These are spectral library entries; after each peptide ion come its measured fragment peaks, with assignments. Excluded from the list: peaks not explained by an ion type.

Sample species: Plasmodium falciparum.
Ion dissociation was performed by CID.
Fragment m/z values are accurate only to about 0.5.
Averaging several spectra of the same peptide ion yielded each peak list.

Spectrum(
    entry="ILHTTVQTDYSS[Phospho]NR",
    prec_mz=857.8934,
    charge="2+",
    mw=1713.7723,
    peakList=[(456.2, 6, "y3"), (465.4, 10, "b4"), (608.4, 38, "y5-H3PO4"), (647.4, 11, "b6-H2O"), (665.4, 27, "b6"), (695.8, 23, "y12-H3PO4++"), (723.4, 8, "y6-H3PO4"), (744.8, 33, "y12++"), (793.5, 34, "b7"), (794.5, 8, "b7 13C"), (849.0, 100, "precursor-H2O++"), (894.5, 12, "b8"), (952.4, 7, "y8-H3PO4"), (1009.4, 36, "b9"), (1032.3, 12, "y8-H2O"), (1033.3, 25, "y8-NH3"), (1034.4, 9, "y8-NH3 13C"), (1051.5, 9, "y9-H3PO4"), (1052.5, 6, "y9-H3PO4 13C"), (1149.6, 10, "y9"), (1172.5, 28, "b10"), (1250.4, 9, "y10")]
)
Match confidence: 0.90
Lower-ranked matches: ILHTTVQTDYS[Phospho]SNR, 0.10